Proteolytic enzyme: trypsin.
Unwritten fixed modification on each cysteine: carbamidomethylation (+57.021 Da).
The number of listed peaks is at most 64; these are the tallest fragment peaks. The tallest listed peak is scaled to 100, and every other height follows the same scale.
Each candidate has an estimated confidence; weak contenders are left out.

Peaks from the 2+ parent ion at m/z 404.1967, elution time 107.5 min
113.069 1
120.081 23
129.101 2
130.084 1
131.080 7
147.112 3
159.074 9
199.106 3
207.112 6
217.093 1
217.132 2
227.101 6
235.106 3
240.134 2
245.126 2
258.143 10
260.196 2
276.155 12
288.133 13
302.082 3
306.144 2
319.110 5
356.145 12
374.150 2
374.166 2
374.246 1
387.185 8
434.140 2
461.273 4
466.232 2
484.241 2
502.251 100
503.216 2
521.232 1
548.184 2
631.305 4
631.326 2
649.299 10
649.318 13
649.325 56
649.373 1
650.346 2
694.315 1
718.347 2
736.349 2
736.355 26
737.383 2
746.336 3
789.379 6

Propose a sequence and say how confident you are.
#1 ASFPEEK	99%

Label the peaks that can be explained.
imm F: 120.081
y1-H2O: 129.101
y1-NH3: 130.084
a2: 131.080
y1: 147.112
b2: 159.074
int(PE-CO): 199.106
int(SF-CO): 207.112
int(FP-CO): 217.132
int(PE): 227.101
int(SF): 235.106
int(FP): 245.126
y2-H2O: 258.143
y2: 276.155
b3-H2O: 288.133
b3: 306.144
int(PEE): 356.145
y3-H2O: 387.185
y4-H2O: 484.241
y4: 502.251
int(FPEE): 503.216
y5-H2O: 631.305
y5: 649.318
y6: 736.349

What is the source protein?
Large ribosomal subunit protein uL1 (rplA, P56029, Helicobacter pylori), residues 179 to 185.

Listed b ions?
b2 and b3.

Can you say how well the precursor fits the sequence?
The expected m/z is 404.1978, making the error -2.7 ppm.